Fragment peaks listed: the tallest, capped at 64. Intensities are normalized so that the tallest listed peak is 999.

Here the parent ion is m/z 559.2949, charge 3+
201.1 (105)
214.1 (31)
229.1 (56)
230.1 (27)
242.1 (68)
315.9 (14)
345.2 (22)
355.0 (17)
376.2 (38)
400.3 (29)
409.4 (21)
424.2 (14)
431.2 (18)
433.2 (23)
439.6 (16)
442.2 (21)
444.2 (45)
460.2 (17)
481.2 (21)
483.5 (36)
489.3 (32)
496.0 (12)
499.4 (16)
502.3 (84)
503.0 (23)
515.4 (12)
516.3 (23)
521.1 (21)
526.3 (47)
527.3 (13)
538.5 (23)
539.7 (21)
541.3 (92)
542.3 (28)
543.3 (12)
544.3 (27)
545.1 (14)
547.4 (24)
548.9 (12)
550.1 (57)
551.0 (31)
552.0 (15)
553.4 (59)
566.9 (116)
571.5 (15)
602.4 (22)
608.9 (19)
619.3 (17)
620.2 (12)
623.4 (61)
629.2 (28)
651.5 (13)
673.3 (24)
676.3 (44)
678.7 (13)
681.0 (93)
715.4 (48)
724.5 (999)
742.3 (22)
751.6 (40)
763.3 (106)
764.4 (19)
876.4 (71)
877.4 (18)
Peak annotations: 201.1 = a(2); 229.1 = b(2); 345.2 = y(3); 502.3 = y(7)^2; 526.3 = b(5)-H2O; 527.3 = b(5)-H2O isotope; 544.3 = b(5); 566.9 = y(8)^2; 623.4 = y(9)^2; 673.3 = b(6); 681.0 = y(10)^2; 724.5 = y(11)^2; 751.6 = b(12)^2
Candidate: DISDIEGEK[+229.1629]DGIR
Estimated confidence: confident
Modified residues: a TMT 6/10/11-plex tag on K9
Elemental formula: C67[13C]4H119N18[15N]O27
Monoisotopic mass: 1674.8627 Da
Intensity explained: 54%
Bonds covered: 7 of 12
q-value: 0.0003
Protein match: Hexokinase-2 (HK2, P52789)
Protein positions: 338-350
Species: Homo sapiens
Precursor neutral mass: 1674.863 Da
Residues whose order the peaks leave open: D1-I2, G7-D10, G11-I12

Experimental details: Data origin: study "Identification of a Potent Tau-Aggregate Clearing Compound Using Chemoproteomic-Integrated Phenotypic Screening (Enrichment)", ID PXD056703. The biological source of the sample is Homo sapiens. Chemoproteomic target identification for a tau-aggregate clearing compound: SH-SY5Y cells were treated with photoaffinity/alkyne probe compounds with or without excess competitor compound, and probe-labelled proteins were enriched and quantified by TMT multiplexing. The study aims to find the protein targets (e.g. ER thioredoxin-domain proteins) that mediate tau aggregate clearance. Sample details: strain: SH-SY5Y; material: cell lysate; extract: streptavidin enrichment of probe-labelled proteins. For digestion, trypsin was used. Instrument and fragmentation method: Orbitrap Fusion Lumos, CID. Low-resolution MS/MS; allow 0.5 m/z on fragment masses.